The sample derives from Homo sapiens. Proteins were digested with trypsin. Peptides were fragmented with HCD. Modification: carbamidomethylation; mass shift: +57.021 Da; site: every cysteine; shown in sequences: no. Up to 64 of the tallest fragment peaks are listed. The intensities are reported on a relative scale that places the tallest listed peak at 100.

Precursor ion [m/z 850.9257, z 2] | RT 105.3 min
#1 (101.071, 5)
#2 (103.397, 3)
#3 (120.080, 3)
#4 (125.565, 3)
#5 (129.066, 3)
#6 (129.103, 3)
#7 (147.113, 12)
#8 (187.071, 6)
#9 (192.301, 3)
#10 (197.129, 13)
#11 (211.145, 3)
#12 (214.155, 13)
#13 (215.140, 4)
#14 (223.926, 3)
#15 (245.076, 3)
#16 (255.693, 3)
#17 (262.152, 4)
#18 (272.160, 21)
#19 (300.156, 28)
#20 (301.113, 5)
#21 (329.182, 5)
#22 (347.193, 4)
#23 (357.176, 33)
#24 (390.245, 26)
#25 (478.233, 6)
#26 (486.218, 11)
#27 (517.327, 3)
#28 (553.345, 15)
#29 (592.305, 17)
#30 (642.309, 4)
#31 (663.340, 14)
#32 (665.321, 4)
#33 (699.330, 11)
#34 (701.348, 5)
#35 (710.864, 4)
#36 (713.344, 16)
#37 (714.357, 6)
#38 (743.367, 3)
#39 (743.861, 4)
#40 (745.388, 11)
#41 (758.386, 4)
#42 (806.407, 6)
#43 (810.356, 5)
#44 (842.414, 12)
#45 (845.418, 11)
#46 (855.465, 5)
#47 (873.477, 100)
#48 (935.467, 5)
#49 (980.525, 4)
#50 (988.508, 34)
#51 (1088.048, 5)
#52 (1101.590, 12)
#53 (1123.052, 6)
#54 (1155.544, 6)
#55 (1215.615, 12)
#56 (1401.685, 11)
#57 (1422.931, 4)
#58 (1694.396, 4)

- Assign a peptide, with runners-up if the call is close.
  (ac)-SGLGENLDPLASDSRK, 99%

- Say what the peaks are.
  147.113 -> y1 | 390.245 -> y3 | 592.305 -> y5 | 663.340 -> y6 | 873.477 -> y8 | 988.508 -> y9 | 1101.590 -> y10 | 1401.685 -> y13 | 701.348 -> y13^2 | 187.071 -> b2 | 300.156 -> b3 | 357.176 -> b4 | 486.218 -> b5 | 713.344 -> b7 | 129.103 -> y1-18 | 855.465 -> y8-18 | 810.356 -> b8-18 | 272.160 -> a3 | 329.182 -> a4 | 842.414 -> precursor-17^2 | 211.145 -> internal-PL | 301.113 -> internal-GEN

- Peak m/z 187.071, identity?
  The peak at m/z 187.071 belongs to b2, i.e. the first 2 residues (SG), charge 1+.

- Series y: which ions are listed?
  y1, y3, y5, y6, y8, y9, y10 and y13.